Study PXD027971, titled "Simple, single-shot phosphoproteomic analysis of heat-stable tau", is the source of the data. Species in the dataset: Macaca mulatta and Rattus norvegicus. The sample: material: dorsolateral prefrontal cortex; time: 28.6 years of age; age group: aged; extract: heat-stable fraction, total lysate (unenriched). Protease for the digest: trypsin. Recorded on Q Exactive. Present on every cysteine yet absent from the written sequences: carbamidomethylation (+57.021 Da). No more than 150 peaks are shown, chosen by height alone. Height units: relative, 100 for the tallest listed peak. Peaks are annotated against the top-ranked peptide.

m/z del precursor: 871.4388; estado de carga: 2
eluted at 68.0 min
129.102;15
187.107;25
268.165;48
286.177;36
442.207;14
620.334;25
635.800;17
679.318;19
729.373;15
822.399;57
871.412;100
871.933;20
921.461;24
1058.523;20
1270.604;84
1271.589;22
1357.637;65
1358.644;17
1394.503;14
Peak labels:
620.334,y6
822.399,y8
921.461,y9
1058.523,y10
1270.604,y12
635.800,y12 2+
1357.637,y13
679.318,y13 2+
187.107,b2
286.177,b3
268.165,b3-H2O
1358.644,y13 isotope
Candidate: VSVVSPDHVSDSTVSAR - confident, 99%
PTMs: none
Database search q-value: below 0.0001
Neutral mass: 1740.863 Da